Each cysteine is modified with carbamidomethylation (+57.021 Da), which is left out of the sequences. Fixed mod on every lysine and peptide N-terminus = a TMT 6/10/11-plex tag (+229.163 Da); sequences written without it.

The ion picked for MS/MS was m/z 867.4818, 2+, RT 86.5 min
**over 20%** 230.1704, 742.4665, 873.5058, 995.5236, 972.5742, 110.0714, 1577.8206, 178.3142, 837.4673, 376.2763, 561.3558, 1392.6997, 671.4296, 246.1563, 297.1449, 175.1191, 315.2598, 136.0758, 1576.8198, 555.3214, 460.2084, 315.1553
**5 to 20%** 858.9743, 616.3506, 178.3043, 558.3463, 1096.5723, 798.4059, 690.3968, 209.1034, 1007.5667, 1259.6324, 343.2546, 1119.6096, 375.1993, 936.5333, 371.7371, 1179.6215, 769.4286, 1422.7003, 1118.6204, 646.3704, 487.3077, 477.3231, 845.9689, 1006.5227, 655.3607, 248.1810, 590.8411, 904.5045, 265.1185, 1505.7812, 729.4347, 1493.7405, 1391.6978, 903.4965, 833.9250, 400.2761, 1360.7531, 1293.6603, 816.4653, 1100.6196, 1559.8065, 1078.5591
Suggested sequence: IGSEISSLTLEEAR - 0.99
Error: +4.6 ppm; Share of listed intensity explained: 21%; Cleavages seen: 10 of 13; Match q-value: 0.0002; Stretches of unproven order: L8-E11
Peak assignments:
| m/z | ion |
|---|---|
| 175.1191 | y1 |
| 230.1704 | cleaved tag |
| 246.1563 | y2 |
| 315.2598 | a1 |
| 343.2546 | b1 |
| 375.1993 | y3 |
| 400.2761 | b2 |
| 487.3077 | b3 |
| 616.3506 | b4 |
| 729.4347 | b5 |
| 816.4653 | b6 |
| 903.4965 | b7 |
| 904.5045 | b7 isotope |
| 1391.6978 | y13 |

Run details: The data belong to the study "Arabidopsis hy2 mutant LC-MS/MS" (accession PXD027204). The sample under study is from Arabidopsis thaliana. The sample: strain: Col-4; material: seedlings; genotype: wild type; medium: half-strength Murashige and Skoog, 1% sucrose, agar; fraction: 5. enzyme=trypsin. Which instrument and fragmentation? Orbitrap Fusion Lumos and HCD.